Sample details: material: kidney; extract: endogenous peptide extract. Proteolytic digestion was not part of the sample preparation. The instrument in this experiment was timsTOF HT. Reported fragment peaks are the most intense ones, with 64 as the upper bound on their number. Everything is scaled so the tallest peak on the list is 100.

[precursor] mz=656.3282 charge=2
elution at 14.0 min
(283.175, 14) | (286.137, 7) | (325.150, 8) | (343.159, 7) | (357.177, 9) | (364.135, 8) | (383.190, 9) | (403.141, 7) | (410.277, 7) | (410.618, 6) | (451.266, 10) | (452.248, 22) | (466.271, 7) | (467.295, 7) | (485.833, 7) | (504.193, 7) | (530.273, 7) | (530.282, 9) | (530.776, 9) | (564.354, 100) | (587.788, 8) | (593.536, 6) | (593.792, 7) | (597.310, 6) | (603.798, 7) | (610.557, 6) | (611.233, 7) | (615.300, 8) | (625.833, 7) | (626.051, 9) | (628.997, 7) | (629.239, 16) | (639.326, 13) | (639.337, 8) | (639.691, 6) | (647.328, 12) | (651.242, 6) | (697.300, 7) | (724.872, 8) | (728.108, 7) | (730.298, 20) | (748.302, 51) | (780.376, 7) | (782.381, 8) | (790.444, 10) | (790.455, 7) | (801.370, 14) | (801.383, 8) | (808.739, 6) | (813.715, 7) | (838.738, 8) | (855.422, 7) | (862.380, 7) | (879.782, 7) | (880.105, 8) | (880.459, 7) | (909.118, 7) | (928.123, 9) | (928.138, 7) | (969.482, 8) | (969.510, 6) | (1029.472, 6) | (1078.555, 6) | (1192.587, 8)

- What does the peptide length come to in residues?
  Its length is 13 residues.

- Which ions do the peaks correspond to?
  y3 +EDT 364.14, y6 +EGT 651.24, y7 +P 748.30, y10 +PAL 1029.47, b3 +GPK 283.18, b5 +PA 451.27, b6 +L 564.35, b8 +PE 790.44, b12 1192.59, y5-H2O 504.19, y7-H2O 730.30, b11-H2O++ 530.27, b11-NH3++ 530.78, b12-H2O++ 587.79, p-H2O++ 647.33, internal KPAL 410.28, internal PEGTED 629.24

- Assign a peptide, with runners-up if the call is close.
  GPKPALPEGTEDT
Est. probability: 0.99
Other possibilities: none found

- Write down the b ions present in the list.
  b3, b5, b6, b8 and b12.

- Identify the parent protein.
  Gelsolin (Gsn, P13020), residues 273 to 285.

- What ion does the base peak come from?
  Peak m/z 564.354 -> b6: the first 6 residues (GPKPAL), charge 1+.